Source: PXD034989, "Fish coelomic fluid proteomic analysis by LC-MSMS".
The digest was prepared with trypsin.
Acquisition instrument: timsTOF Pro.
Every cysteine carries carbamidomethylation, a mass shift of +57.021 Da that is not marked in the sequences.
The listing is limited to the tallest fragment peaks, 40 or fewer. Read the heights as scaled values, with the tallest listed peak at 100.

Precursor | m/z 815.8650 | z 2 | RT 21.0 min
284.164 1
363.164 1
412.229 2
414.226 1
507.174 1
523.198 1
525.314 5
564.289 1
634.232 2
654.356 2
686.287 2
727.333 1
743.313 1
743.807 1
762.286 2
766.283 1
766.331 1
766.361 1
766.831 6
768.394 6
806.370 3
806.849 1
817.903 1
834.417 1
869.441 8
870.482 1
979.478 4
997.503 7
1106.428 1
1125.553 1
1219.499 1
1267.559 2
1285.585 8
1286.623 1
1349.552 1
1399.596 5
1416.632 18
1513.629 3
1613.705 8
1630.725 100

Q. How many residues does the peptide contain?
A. It has 13 residues.

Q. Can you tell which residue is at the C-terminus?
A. Residue: lysine (K).

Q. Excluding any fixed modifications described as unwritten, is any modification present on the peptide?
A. None.

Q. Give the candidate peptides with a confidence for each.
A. VDMCQQTNELQHK
Certainty: almost certain
Could also be: none in contention

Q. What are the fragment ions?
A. 412.229 [y_3], 525.314 [y_4], 634.232 [b_5], 654.356 [y_5], 762.286 [b_6], 766.331 [y_12^2], 768.394 [y_6], 806.849 [precursor-H2O^2], 869.441 [y_7], 979.478 [y_8-H2O], 997.503 [y_8], 1106.428 [b_9], 1125.553 [y_9], 1219.499 [b_10], 1285.585 [y_10], 1399.596 [y_11-NH3], 1416.632 [y_11], 1513.629 [y_12-H2O], 1630.725 [precursor]